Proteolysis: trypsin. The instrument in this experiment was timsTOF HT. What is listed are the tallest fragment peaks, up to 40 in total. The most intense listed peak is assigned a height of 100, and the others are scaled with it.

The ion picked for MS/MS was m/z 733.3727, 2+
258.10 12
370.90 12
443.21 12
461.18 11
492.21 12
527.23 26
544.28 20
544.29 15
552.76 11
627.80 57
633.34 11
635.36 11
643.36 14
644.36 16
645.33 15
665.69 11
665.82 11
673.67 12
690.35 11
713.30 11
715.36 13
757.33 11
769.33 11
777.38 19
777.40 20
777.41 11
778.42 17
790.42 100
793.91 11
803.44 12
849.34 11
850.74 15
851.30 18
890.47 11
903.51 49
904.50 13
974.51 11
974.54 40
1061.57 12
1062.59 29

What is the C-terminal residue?
Arginine, symbol R.

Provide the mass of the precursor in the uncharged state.
It comes to 1464.731 Da, via (m/z − 1.00728) × 2.

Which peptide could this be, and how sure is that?
EQFSAIFVNGPTR (almost certain)

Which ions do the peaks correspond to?
258.10 b2; 492.21 b4; 544.29 y5; 643.36 y6; 790.42 y7; 903.51 y8; 974.54 y9; 1061.57 y10

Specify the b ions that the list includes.
b2 and b4.